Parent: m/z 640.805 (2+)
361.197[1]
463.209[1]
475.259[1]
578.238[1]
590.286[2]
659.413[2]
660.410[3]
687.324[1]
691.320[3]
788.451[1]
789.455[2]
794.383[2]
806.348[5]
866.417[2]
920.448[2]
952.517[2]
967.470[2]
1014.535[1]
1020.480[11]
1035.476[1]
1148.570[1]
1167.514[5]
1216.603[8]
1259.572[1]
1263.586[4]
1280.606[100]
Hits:
1) IM(+15.99)K(+86.04)DLDQC(+57.02)R (probable)
Modified residues: oxidation on M2, hydroxyisobutyrylation on K3 and carbamidomethylation on C8
Molecular formula: C51H89N15O19S2
Matched intensity: 77%
Backbone bonds with an ion: 6 of 8
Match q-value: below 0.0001
Source protein: Protein S100-A10 (S100a10, P08207)
Residues: 55-63
Organism: Mus musculus
Precursor neutral mass: 1279.595 Da
Explained peaks:
m/z 1280.606: parent
m/z 1020.480: y7
m/z 806.348: y6
m/z 1167.514: y8
m/z 691.320: y5
m/z 590.286: b4
m/z 463.209: y3
m/z 475.259: b3
m/z 578.238: y4

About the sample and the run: The specimen is from Mus musculus. Sample details: material: kidney. Enzymatic digestion was performed using trypsin. Instrument: timsTOF Pro. Where isotope peaks gave a fragment's charge, it was converted to its singly charged m/z.